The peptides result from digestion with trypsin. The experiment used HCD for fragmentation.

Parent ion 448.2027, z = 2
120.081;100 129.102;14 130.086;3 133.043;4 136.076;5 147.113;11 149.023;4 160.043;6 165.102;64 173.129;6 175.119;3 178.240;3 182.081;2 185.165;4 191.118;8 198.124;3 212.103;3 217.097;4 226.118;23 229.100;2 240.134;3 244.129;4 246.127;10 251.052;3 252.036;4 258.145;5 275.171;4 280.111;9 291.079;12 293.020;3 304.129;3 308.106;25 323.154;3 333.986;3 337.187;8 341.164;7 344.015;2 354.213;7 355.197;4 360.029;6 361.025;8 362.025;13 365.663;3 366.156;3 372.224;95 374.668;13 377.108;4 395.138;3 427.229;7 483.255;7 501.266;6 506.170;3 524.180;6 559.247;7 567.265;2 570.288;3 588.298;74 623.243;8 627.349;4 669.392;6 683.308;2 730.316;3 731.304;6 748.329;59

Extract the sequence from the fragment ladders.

Precursor at m/z 448.2027 and 2+, hence neutral mass 894.391 Da.

y ions, from the C-terminus, starting at water plus a proton (19.018):
y1 147.113: +128.095 = K
y2 275.171: +128.058 = Q
y3 372.224: +97.053 = P
y4 501.266: +129.042 = E
y5 588.298: +87.032 = S
y6 748.329: +160.031 = C(+57.02)
Whole peptide (MH+) minus the last y ion: 147.07 = F

b ions: N-terminus first, starting mass one proton (1.007):
b2 308.106: +307.099 = perhaps C(+57.02) + F (order unknown)
b3 395.138: +87.032 = S
b4 524.180: +129.042 = E
From: last b ion; to: whole peptide (MH+ - H2O); difference: 353.21 = unidentified residues

The peptide in the match is FC(cam)SEPQK, at 894.391 Da by calculation.

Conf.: 99%
Peak assignments:
- F immonium, 120.081
- y1-H2O, 129.102
- y1-NH3, 130.086
- C(cam) immonium, 133.043
- y1, 147.113
- internal-PQ-CO, 198.124
- internal-PQ, 226.118
- y2-NH3, 258.145
- y2, 275.171
- a2, 280.111
- b2, 308.106
- y3-H2O, 354.213
- y3-NH3, 355.197
- y6-H2O^2, 365.663
- y6-NH3^2, 366.156
- y3, 372.224
- y6^2, 374.668
- b3, 395.138
- y4-H2O, 483.255
- y4, 501.266
- b4-H2O, 506.170
- b4, 524.180
- y5-H2O, 570.288
- y5, 588.298
- y6-H2O, 730.316
- y6-NH3, 731.304
- y6, 748.329